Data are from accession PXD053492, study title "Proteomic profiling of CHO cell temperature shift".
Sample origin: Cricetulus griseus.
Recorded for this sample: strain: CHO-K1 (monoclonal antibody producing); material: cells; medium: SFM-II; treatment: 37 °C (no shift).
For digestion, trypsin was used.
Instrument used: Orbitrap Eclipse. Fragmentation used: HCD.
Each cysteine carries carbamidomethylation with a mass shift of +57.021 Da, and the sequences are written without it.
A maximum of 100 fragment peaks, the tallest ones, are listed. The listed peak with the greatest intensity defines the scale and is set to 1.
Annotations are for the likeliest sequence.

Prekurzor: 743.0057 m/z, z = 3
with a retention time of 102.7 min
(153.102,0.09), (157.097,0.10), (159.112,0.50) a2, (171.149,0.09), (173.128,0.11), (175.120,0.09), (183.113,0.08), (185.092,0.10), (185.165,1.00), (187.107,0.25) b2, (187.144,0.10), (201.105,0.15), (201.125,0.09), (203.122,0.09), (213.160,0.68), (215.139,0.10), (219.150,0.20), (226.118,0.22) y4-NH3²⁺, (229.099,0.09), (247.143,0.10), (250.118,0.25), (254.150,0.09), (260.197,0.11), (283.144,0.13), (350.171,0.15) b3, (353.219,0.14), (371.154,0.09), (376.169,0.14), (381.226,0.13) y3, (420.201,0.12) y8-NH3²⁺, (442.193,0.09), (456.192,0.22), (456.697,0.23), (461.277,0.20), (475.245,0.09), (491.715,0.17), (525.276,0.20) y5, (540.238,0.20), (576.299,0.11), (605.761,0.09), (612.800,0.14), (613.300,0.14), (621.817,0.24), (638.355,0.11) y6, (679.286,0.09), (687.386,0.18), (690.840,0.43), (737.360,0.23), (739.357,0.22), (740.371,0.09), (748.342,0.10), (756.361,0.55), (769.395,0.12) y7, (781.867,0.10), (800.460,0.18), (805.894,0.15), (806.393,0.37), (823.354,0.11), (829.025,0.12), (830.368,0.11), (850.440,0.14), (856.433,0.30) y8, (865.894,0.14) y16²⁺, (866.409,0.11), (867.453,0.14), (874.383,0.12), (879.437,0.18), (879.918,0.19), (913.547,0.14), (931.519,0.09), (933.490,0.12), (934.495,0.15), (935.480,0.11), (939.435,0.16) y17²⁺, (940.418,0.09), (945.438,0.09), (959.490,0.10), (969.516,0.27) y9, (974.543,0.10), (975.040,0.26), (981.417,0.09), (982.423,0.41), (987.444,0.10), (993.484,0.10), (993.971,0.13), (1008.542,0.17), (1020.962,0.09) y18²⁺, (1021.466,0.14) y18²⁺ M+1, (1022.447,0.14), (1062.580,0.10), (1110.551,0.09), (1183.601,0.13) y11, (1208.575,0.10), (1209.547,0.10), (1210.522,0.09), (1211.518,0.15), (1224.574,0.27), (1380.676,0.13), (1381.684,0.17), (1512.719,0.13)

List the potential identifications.
SVYFGDSCQDVLSMLGSPHK (99%)

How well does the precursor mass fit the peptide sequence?
The m/z should be 743.0101 in theory, so the error is -6.0 ppm.

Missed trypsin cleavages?
Count: 0.

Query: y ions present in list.
y3, y5, y6, y7, y8, y9, y11, y16, y17 and y18.